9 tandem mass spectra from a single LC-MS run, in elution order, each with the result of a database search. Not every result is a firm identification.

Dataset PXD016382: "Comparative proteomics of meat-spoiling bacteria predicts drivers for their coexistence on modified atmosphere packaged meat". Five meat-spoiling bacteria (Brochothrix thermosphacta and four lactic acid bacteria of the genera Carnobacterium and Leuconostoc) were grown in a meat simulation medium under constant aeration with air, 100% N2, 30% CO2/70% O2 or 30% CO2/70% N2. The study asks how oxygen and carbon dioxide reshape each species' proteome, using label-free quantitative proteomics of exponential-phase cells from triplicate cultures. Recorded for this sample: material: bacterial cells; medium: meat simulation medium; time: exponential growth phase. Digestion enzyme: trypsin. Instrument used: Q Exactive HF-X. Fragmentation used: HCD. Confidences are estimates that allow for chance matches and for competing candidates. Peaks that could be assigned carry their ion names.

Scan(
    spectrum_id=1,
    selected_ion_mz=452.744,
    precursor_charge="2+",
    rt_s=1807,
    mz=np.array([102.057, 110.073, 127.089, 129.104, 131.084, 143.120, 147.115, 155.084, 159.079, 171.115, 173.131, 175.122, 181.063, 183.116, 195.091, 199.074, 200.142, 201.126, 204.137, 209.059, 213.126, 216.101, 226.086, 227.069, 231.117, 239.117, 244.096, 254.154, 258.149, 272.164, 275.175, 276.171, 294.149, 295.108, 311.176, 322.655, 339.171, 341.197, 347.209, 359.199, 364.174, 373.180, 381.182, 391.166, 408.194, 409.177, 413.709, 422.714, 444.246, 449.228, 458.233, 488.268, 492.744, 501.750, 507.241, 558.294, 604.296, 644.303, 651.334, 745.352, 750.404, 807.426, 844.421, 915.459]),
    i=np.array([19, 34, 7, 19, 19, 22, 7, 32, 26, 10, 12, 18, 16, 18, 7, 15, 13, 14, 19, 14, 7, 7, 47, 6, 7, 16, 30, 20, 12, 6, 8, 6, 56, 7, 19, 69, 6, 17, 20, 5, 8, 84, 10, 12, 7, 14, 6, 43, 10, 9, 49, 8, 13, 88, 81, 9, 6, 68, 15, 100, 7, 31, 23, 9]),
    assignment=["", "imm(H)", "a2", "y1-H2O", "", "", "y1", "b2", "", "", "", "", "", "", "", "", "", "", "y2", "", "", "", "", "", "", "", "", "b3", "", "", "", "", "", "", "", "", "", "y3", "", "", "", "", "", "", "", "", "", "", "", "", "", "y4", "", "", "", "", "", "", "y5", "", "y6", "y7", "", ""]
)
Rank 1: PGVYFHGK - probable, 90%
Modifications: none
Share of listed intensity explained: 15%
Observed mass: 903.473 Da
Residues the ladder does not order: none

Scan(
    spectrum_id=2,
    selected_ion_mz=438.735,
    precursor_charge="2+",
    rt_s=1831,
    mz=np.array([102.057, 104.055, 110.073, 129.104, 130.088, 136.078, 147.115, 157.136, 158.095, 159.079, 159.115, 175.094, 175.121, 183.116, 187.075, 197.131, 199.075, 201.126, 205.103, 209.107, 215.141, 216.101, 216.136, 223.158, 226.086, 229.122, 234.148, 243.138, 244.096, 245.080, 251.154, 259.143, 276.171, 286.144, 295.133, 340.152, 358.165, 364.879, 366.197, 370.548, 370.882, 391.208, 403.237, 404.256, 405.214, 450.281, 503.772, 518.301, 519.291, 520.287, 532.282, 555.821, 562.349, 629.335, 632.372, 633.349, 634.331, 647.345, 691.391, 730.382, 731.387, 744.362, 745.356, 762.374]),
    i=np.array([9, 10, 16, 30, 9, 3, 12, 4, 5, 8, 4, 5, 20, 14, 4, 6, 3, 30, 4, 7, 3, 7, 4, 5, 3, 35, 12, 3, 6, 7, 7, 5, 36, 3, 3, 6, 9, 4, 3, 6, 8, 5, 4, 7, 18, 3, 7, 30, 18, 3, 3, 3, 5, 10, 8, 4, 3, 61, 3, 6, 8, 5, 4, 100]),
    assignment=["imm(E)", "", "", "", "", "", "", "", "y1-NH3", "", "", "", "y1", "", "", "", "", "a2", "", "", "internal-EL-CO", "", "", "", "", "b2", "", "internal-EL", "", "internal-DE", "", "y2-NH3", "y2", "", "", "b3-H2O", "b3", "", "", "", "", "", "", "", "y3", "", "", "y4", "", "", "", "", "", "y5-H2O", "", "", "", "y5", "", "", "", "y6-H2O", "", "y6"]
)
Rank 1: IDELETR at M+1 - secure, 99%
Modifications: none
Share of listed intensity explained: 56%
Source protein: Septation ring formation regulator EzrA (ezrA, A0AAW8RAJ8)
Observed mass: 875.455 Da (M+1 peak)
Residues the ladder does not order: none

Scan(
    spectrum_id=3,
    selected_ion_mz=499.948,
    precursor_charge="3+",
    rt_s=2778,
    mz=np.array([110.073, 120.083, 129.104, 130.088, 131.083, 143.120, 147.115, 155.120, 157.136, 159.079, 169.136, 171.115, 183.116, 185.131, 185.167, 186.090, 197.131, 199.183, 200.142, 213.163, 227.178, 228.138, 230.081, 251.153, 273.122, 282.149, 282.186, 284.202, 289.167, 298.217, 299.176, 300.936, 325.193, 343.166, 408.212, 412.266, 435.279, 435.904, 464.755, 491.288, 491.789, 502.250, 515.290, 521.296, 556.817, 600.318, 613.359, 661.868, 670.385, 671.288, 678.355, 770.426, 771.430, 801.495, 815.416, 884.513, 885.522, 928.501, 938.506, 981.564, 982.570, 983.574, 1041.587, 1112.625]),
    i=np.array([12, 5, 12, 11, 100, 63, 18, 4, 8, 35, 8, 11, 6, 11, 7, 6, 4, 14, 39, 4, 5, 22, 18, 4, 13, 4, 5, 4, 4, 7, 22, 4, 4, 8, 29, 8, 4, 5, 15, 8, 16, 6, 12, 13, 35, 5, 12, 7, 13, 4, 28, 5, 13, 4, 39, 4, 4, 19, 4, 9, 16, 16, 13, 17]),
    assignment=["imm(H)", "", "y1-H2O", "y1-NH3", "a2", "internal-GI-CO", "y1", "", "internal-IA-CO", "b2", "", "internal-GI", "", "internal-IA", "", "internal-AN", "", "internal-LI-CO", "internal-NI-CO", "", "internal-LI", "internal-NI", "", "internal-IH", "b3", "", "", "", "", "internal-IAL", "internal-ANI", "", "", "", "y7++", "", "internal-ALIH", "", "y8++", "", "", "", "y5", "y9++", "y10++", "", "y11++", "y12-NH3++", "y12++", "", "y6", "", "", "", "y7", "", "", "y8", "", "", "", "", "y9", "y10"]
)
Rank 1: SANIALIHYT(-h2o)DGIK - uncertain, 45% or SANIALIHYTD(-h2o)GIK - uncertain, 40%
The doubt is over which residue is modified.
Observed mass: 1496.822 Da

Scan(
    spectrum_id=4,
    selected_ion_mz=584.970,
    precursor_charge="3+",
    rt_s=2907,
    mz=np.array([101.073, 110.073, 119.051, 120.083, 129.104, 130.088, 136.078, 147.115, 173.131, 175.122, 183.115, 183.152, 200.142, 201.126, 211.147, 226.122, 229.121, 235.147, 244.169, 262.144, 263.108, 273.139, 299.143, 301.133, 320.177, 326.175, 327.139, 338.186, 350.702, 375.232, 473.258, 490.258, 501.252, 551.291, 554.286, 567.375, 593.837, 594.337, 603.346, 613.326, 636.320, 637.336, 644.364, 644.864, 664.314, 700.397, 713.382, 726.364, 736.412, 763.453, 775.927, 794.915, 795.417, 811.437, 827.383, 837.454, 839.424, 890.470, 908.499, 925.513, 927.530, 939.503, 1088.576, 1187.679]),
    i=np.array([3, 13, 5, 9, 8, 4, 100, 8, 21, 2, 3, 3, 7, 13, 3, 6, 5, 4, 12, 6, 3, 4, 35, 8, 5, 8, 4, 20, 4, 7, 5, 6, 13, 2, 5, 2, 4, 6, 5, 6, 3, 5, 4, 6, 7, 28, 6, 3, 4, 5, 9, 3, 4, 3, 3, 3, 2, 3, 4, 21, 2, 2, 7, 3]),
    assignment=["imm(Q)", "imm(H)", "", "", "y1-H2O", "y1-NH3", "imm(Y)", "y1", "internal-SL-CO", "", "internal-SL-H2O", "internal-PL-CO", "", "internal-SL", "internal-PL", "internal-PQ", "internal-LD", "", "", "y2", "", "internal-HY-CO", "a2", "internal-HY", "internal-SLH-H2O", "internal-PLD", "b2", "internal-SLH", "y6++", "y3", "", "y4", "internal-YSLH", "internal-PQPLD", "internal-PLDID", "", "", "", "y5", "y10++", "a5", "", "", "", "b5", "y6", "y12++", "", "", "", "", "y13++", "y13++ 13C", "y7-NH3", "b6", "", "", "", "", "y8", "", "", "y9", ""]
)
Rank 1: YYSLHYPQPLDIDK at M+1 - secure, 99%
Modifications: none
Share of listed intensity explained: 78%
Source protein: tRNA pseudouridine synthase A (truA, A0A4R9CI54)
Observed mass: 1751.888 Da (M+1 peak)
Residues the ladder does not order: S3-L4, P7-Q8

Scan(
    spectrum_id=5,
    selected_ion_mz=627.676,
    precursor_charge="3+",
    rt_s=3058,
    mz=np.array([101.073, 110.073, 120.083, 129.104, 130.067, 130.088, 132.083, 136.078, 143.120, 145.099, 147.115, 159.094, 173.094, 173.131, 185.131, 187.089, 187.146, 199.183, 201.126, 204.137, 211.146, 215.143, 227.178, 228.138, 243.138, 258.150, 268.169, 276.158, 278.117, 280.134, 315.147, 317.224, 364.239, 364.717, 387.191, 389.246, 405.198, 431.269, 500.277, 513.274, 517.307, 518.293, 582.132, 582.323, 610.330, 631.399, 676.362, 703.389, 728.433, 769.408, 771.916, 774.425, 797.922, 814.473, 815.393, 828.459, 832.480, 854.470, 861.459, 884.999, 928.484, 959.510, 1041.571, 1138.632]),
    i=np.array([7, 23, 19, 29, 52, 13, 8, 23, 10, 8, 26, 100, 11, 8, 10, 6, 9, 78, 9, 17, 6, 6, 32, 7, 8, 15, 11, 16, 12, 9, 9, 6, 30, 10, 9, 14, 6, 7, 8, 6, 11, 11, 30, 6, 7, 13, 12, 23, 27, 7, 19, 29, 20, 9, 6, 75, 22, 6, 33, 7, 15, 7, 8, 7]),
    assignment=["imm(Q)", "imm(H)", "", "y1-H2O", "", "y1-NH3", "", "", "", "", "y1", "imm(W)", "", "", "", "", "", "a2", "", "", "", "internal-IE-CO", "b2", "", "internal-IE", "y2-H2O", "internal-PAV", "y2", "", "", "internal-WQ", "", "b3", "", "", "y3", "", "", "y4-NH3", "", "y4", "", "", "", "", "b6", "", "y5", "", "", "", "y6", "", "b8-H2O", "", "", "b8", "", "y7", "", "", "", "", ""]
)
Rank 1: ILHPAVSNWSAWQIEK at M+2 - secure, 99%
Modifications: none
Share of listed intensity explained: 51%
Observed mass: 1880.006 Da (M+2 peak)
Residues the ladder does not order: P4-V6, S7-N8

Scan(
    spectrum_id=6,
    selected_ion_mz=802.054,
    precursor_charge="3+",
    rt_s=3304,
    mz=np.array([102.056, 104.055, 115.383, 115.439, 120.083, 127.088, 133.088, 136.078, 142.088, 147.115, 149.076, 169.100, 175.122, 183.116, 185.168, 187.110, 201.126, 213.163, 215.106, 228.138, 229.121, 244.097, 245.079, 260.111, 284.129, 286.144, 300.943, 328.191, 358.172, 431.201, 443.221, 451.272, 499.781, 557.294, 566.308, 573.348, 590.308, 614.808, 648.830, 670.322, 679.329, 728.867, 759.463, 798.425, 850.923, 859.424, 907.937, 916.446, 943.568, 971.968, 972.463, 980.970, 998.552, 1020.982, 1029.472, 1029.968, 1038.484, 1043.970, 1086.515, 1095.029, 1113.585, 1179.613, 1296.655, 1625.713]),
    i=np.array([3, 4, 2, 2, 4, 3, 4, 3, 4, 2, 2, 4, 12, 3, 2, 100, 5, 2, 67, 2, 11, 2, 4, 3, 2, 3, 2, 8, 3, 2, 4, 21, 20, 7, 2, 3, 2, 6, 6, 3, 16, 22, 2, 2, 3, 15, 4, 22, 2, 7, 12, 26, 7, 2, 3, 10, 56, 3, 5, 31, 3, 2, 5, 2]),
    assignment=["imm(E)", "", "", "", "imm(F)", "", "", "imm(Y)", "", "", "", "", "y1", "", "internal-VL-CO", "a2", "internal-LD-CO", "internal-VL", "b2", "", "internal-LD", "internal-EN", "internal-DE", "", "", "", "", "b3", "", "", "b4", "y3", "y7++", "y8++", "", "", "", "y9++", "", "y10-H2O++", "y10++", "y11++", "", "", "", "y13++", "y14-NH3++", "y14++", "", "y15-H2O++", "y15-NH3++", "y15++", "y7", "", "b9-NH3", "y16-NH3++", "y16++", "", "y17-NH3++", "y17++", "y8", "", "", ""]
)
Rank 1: DVLDENNFVEDDYRIDYLR at M+1 - secure, 99%
Modifications: none
Share of listed intensity explained: 86%
Observed mass: 2403.140 Da (M+1 peak)
Residues the ladder does not order: D1-V2, N7-F8, Y13-D16, Y17-L18

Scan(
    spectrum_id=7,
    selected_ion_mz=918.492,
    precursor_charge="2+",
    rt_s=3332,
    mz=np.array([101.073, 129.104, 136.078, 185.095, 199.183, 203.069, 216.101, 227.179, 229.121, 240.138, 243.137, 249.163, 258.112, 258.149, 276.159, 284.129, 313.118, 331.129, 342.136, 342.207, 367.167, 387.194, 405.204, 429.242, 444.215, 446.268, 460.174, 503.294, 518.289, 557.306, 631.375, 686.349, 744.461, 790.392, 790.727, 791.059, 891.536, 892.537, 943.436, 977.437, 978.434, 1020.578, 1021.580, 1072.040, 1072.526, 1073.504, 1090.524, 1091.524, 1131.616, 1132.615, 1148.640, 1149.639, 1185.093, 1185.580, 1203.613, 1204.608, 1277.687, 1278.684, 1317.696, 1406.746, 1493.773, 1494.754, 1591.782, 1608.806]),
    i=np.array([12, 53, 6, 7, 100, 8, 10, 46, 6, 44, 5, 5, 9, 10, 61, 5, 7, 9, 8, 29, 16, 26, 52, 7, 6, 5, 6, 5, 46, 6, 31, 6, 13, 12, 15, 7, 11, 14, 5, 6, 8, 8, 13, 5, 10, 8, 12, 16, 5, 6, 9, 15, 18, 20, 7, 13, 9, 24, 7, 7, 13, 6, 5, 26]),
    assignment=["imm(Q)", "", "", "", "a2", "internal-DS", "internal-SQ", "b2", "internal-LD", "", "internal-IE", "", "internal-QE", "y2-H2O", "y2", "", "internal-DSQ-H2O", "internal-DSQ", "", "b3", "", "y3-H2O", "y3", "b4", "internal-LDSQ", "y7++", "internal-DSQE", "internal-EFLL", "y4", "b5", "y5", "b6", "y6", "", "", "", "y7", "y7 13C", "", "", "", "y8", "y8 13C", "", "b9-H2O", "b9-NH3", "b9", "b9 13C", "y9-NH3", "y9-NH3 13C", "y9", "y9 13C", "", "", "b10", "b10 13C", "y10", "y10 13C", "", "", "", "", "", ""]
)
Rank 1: LLDSQEQEFLLIEKE at M+2 - probable, 95%
Modifications: none
Share of listed intensity explained: 70%
Source protein: Uncharacterized protein (CKN69_09490, A0A7Z8CX00)
Observed mass: 1834.969 Da (M+2 peak)
Residues the ladder does not order: K14-E15

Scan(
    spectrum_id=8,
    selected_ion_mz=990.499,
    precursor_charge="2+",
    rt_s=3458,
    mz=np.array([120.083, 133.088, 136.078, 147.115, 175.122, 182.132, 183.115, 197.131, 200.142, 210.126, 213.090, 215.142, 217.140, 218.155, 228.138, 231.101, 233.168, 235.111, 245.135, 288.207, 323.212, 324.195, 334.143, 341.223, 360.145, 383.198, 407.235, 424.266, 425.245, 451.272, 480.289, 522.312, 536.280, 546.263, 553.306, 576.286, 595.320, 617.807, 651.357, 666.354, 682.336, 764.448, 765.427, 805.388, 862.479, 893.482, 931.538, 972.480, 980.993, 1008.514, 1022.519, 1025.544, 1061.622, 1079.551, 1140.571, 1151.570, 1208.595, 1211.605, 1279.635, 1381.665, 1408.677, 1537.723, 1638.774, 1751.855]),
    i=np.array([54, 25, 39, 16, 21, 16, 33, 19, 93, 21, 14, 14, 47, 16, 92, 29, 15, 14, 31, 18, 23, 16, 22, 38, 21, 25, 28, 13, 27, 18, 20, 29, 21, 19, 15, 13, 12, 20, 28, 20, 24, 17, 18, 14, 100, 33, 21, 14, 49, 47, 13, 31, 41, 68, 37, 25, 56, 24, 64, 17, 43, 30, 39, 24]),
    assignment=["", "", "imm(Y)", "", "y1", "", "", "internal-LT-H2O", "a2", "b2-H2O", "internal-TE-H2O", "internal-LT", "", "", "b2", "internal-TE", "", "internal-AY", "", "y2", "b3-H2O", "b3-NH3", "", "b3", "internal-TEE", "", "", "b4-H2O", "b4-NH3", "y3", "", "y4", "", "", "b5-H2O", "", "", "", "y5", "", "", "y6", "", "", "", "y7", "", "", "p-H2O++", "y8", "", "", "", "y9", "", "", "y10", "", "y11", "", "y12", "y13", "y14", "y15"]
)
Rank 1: QVLTEEAEADEIEAYLR at M+1 - secure, 99%
Modifications: none
Share of listed intensity explained: 56%
Source protein: Adapter protein MecA (mecA, A0A2R7ZZA9)
Observed mass: 1978.983 Da (M+1 peak)
Residues the ladder does not order: Q1-V2

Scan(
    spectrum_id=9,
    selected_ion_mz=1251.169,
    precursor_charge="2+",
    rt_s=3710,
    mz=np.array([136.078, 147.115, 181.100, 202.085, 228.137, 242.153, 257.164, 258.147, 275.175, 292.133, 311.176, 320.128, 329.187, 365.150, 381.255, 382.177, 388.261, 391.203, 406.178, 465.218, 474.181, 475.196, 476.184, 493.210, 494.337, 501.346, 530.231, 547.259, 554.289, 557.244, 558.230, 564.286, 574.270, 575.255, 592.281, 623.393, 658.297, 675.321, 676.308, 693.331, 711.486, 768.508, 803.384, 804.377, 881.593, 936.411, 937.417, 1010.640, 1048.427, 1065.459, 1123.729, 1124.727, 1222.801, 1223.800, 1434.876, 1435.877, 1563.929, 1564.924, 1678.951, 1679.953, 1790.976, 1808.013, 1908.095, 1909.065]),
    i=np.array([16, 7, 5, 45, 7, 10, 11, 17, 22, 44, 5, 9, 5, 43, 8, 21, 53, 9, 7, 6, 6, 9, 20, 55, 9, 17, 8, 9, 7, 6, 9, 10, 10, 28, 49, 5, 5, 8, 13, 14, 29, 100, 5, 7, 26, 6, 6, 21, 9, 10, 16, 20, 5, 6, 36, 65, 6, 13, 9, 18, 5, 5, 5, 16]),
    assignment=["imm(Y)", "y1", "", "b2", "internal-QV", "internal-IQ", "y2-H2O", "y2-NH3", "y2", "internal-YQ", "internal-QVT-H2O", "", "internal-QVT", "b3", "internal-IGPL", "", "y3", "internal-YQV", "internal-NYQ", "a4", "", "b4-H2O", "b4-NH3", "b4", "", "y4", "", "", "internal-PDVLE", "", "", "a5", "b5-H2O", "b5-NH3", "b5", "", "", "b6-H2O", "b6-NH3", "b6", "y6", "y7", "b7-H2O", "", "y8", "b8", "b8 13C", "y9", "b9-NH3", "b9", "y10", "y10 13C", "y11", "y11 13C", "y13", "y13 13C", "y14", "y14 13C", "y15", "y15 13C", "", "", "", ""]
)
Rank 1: SNYQVTQDEPDVLEIGPLIIQK at M+2 - probable, 85% or SNYQVTQ(deam)DEPDVLEIGPLIIQK at M+1 - outside chance, 10%
Deamidation and a 13C precursor both add about 1 Da.
Modifications: none
Share of listed intensity explained: 88%
Source protein: DNA-binding response regulator (CKN69_02340, A0A2R8A4P0)
Observed mass: 2500.323 Da (M+2 peak)
Residues the ladder does not order: S1-N2, P10-D11, P17-L18